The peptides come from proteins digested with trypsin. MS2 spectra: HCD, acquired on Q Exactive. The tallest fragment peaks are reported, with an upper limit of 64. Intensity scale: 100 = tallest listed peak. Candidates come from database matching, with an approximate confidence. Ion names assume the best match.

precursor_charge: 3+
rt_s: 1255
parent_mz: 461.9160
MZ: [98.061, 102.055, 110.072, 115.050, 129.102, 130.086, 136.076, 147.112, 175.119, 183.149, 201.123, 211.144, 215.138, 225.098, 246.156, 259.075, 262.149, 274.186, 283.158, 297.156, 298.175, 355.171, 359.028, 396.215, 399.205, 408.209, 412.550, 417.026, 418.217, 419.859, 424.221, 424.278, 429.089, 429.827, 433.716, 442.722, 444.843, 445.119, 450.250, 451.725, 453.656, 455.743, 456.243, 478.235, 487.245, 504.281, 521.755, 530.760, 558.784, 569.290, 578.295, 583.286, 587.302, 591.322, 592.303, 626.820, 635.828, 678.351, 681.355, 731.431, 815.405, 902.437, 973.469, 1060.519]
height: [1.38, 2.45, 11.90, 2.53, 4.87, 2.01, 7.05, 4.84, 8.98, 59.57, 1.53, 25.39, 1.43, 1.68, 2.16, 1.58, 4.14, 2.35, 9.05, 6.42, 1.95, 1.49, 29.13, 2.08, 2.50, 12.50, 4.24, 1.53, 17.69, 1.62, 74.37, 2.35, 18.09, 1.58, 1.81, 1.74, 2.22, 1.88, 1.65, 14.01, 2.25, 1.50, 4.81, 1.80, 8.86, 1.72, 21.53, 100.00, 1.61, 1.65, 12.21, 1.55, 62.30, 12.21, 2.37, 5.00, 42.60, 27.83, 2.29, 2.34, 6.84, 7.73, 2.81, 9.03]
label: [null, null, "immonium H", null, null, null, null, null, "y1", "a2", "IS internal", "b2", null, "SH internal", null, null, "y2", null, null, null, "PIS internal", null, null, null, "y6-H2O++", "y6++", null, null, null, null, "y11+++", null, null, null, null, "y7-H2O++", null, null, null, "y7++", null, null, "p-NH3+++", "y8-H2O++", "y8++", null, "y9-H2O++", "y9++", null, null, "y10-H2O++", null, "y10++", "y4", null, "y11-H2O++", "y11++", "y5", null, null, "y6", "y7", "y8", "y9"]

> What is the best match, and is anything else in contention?
LPISASHSSK(+114.04)SR [confident]